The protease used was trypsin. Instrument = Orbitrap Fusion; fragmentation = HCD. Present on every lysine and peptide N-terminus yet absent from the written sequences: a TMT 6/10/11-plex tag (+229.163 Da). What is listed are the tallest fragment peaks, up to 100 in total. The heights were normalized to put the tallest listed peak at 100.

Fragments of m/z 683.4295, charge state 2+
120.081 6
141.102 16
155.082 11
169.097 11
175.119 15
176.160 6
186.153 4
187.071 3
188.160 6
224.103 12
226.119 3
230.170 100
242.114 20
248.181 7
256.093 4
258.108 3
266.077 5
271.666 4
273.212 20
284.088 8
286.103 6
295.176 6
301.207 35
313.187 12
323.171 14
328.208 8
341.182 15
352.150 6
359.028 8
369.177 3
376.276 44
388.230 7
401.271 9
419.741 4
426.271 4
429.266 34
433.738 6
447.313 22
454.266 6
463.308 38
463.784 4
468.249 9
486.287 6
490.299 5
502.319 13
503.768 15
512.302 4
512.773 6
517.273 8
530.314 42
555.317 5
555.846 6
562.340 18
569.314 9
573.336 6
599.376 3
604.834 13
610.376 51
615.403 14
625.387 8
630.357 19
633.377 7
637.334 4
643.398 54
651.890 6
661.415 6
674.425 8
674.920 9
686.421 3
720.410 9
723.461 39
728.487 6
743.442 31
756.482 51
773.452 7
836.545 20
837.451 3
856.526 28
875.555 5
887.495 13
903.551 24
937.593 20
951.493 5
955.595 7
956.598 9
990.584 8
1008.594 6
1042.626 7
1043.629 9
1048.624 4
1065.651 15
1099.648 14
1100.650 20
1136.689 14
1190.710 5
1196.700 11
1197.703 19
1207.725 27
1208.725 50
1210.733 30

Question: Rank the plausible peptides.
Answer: AQTLLFSK 99%

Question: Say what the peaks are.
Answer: immonium F 120.08 | whole tag 230.17 | a1 273.21 | b1 301.21 | y1 376.28 | a2 401.27 | b2 429.27 | y2 463.31 | a3 502.32 | b3-H2O 512.30 | b3 530.31 | y3 610.38 | a4 615.40 | b4-H2O 625.39 | b4 643.40 | p-H2O^2 674.43 | p-NH3^2 674.92 | y4 723.46 | a5 728.49 | b5 756.48 | y5 836.55 | a6 875.56 | b6 903.55 | y6 937.59 | b7 990.58 | y7-NH3 1048.62 | y7 1065.65

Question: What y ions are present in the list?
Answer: y1, y2, y3, y4, y5, y6 and y7.

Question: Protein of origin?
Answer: Inwardly rectifying potassium channel 2, isoform D (Irk2, A0A0B4LHI9), residues 250 to 257 (not unique: other genes encoding it, 1).

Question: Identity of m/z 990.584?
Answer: The peak at m/z 990.584 belongs to b7, i.e. the first 7 residues (AQTLLFS), charge 1+.

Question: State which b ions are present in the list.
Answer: b1, b2, b3, b4, b5, b6 and b7.